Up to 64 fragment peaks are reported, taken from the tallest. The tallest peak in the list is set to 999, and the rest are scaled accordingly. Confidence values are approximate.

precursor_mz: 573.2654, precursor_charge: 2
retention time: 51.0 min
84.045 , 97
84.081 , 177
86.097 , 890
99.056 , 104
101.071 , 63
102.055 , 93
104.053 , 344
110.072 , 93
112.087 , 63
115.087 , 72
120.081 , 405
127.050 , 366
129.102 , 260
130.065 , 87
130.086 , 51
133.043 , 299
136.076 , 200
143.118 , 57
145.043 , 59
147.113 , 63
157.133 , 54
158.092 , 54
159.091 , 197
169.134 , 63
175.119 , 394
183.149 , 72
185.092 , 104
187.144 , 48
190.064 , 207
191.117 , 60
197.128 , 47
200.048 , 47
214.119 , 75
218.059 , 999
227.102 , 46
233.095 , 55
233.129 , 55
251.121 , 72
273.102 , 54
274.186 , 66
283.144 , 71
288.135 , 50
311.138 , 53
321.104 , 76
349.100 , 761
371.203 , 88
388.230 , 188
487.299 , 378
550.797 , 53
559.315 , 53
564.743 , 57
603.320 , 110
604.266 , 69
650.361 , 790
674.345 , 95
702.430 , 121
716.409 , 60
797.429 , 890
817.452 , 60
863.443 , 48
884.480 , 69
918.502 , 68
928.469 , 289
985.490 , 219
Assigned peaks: 104.05 is immonium M | 112.09 is immonium R-NH3 | 120.08 is immonium F | 133.04 is a1 | 136.08 is immonium Y | 158.09 is y1-NH3 | 175.12 is y1 | 190.06 is a2 | 200.05 is b2-H2O | 214.12 is int(VN) | 218.06 is b2 | 274.19 is y2 | 283.14 is int(FY-CO) | 311.14 is int(FY) | 321.10 is a3 | 349.10 is b3 | 371.20 is y3-NH3 | 388.23 is y3 | 487.30 is y4 | 650.36 is y5 | 797.43 is y6 | 928.47 is y7 | 985.49 is y8
Possible sequences:
#1 C(+57.02)GMFYVNVR | almost certain, 99%
PTMs: carbamidomethylation on C1 | Chemical formula: C50H76N14O13S2 | Calculated monoisotopic mass: 1144.5158 Da | Precursor error: +0.4 ppm | Share of listed intensity explained: 61% | Bonds covered: 8 of 8

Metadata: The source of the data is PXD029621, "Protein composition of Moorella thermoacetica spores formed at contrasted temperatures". Sample: Moorella thermoacetica ATCC 39073. Sample conditions: strain: ATCC 39073; material: spores; treatment: sporulation at 55 °C; medium: meat liver agar; extract: total spore protein extract. Digestion protease: trypsin. Fragment spectra were generated by HCD and measured on Exactive Plus.